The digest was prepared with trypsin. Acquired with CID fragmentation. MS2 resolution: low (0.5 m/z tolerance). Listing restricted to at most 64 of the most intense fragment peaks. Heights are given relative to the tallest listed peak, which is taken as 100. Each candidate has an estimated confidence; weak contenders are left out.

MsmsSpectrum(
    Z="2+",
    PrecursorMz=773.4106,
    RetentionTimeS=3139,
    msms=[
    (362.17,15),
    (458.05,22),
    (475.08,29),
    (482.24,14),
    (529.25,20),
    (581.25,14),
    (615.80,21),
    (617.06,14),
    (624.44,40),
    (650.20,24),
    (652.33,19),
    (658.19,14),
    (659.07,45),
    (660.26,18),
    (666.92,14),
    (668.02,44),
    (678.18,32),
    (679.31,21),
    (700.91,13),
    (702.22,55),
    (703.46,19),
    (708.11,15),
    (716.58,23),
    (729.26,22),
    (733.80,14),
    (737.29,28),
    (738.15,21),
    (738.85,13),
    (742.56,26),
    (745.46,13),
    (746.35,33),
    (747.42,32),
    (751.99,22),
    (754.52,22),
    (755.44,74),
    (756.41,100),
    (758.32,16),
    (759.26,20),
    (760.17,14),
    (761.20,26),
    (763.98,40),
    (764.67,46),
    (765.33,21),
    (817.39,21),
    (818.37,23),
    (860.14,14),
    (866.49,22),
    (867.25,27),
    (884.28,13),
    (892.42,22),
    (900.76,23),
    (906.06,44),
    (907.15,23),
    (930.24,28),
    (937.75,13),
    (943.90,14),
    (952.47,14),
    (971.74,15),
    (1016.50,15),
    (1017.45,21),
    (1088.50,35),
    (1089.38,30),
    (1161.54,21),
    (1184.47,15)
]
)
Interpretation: IGDTAGTIDNIIQSK
Match probability: 98%
Monoisotopic mass: 1544.8046 Da
Matched intensity: 20%
Bond coverage: 6 of 14
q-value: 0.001
Peak assignments: 362.17: y3, 458.05: b5, 475.08: y4, 702.22: y6, 729.26: b8, 764.67: precursor-H2O++, 817.39: y7, 930.24: y8, 1088.50: y10, 1089.38: y10 isotope, 1184.47: b12